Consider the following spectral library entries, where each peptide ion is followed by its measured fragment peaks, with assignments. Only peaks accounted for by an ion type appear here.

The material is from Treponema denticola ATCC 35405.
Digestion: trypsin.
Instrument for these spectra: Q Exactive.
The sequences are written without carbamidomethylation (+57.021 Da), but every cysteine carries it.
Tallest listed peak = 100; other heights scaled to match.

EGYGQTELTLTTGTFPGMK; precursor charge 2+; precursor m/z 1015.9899
- 432.227: 100 y4
- 136.076: 70 Y immonium
- 129.102: 17 y1-H2O
- 579.298: 17 y5
- 332.124: 15 b3-H2O
- 155.081: 12 int(PG)
- 186.087: 11 int(GQ)
- 389.144: 11 b4-H2O
- 278.154: 11 y2
- 939.459: 11 y9
- 278.114: 10 int(GYG)
- 120.081: 10 F immonium
- 737.366: 10 y7
- 286.121: 9 int(PGM)
- 335.174: 9 y3
- 838.412: 9 y8
- 147.113: 9 y1
- 221.092: 8 int(GY)
- 406.171: 8 int(GYGQ)
- 1153.593: 8 y11
- 187.071: 8 b2
- 231.097: 7 int(TE)
- 1052.546: 7 y10
- 349.150: 7 int(YGQ)
- 618.251: 6 b6-H2O
- 517.203: 6 b5-H2O
- 213.087: 6 int(TE-H2O)
- 169.061: 6 b2-H2O
- 414.218: 6 y4-H2O
- 193.097: 5 int(GY-CO)
- 269.124: 5 int(GQT-H2O)
- 130.086: 5 y1-NH3
- 215.139: 5 int(LT)
- 287.135: 4 int(GQT)
- 1266.678: 4 y12
- 344.182: 4 int(TEL)
- 680.348: 4 y6
- 350.133: 3 b3
Confidence: secure, 99%

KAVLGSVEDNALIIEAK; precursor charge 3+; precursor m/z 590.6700
- 129.102: 100 y1-H2O
- 147.113: 36 y1
- 218.150: 26 y2
- 130.086: 25 y1-NH3
- 201.123: 22 y2-NH3
- 460.279: 18 y4
- 329.182: 16 y3-H2O
- 573.362: 15 y5
- 347.194: 11 y3
- 226.119: 10 int(GSV-H2O)
- 686.446: 9 y6
- 183.113: 8 b2-NH3
- 200.139: 8 b2
- 556.350: 7 b6
- 412.293: 7 b4
- 899.486: 7 b9
- 244.130: 6 int(GSV)
- 226.154: 5 b5-H2O++
- 240.134: 5 int(LGS-H2O)
- 655.422: 5 b7
- 141.102: 5 b3-H2O++
- 314.173: 5 int(IEA)
- 258.145: 5 int(LGS)
Confidence: secure, 99%

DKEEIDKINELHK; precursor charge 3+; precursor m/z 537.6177
- 129.102: 100 y1-H2O
- 226.119: 22 b2-H2O
- 130.086: 17 y1-NH3
- 147.113: 17 y1
- 284.172: 15 y2
- 640.341: 13 y5
- 244.129: 12 b2
- 266.161: 11 y2-H2O
- 357.177: 8 int(INE)
- 753.427: 7 y6
- 373.173: 5 b3
- 355.161: 5 b3-H2O
- 397.257: 4 y3
- 494.234: 4 int(NELH)
- 622.331: 3 y5-H2O
- 502.214: 3 b4
- 615.298: 3 b5
Confidence: secure, 99%

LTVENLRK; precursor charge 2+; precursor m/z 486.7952
- 129.102: 100 y1-H2O
- 659.383: 72 y5
- 758.452: 69 y6
- 173.128: 45 int(TV-CO)
- 187.144: 44 a2
- 147.113: 43 y1
- 859.500: 37 y7
- 530.341: 36 y4
- 197.128: 33 b2-H2O
- 130.086: 31 y1-NH3
- 215.139: 28 b2
- 201.123: 24 int(TV)
- 183.113: 11 int(TV-H2O)
- 229.118: 11 int(VE)
- 642.359: 11 y5-NH3
- 379.731: 10 y6++
- 286.187: 9 y2-NH3
- 303.214: 8 y2
- 641.375: 7 y5-H2O
- 430.254: 7 y7++
- 343.160: 7 int(VEN)
- 416.296: 7 y3
- 741.420: 6 y6-NH3
- 513.312: 6 y4-NH3
- 244.093: 6 int(EN)
Confidence: secure, 99%

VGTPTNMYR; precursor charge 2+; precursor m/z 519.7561
- 129.102: 100 a2
- 781.366: 94 y6
- 684.313: 74 y5
- 583.266: 45 y4
- 175.119: 41 y1
- 136.076: 39 Y immonium
- 157.097: 38 b2
- 939.437: 25 y8
- 391.187: 23 y6++
- 171.113: 21 int(TP-CO)
- 469.223: 19 y3
- 338.183: 18 y2
- 313.150: 17 int(PTN)
- 321.156: 14 y2-NH3
- 159.077: 13 int(GT)
- 566.237: 13 y4-NH3
- 461.217: 13 y8-H2O++
- 199.108: 12 int(TP)
- 181.097: 12 int(TP-H2O)
- 158.092: 11 y1-NH3
- 216.098: 10 int(TN)
- 921.421: 9 y8-H2O
- 764.337: 8 y6-NH3
- 666.301: 5 y5-H2O
- 444.193: 5 int(PTNM)
- 763.359: 5 y6-H2O
Confidence: secure, 99%